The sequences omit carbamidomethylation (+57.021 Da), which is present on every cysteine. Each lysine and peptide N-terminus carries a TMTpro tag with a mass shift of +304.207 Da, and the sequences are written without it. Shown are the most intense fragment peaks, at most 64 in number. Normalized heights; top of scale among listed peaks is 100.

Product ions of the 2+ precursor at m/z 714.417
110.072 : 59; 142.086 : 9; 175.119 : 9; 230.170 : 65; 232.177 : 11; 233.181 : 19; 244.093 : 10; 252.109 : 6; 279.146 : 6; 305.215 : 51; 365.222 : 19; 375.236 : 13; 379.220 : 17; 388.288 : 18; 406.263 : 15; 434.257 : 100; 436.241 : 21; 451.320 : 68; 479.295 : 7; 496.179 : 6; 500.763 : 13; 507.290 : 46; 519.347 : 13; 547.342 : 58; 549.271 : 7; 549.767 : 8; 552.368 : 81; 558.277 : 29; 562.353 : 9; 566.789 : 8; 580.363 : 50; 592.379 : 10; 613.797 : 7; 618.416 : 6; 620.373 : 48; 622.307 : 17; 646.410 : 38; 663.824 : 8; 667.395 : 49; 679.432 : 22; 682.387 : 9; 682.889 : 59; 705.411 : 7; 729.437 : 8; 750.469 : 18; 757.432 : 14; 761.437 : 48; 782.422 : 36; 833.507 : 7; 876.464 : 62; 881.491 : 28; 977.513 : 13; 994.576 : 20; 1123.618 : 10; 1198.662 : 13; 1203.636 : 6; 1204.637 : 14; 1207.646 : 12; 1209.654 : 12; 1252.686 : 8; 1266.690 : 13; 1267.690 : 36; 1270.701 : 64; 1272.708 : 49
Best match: EIVDDTK
P(correct): 0.99
Competing matches: none
Elemental formula: C50[13C]14H108N10[15N]4O21 | Monoisotopic mass: 1426.8165 Da | Explained intensity: 43% | Protein's organism: Homo sapiens | Measured neutral mass: 1426.819 Da | Stretches of unproven order: none
Annotation:
  305.22 intact tag
  406.26 a1
  434.26 b1
  451.32 y1
  519.35 a2
  547.34 b2
  552.37 y2
  618.42 a3
  646.41 b3
  667.40 y3
  705.41 precursor-18^2
  761.44 b4
  782.42 y4
  876.46 b5
  881.49 y5
  977.51 b6
  994.58 y6

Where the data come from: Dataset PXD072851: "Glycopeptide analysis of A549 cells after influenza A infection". Recorded for this sample: organism: Homo sapiens; influenza A virus; strain: A549; material: cells; fraction: F13. The peptides result from digestion with trypsin. Fragmentation type: HCD.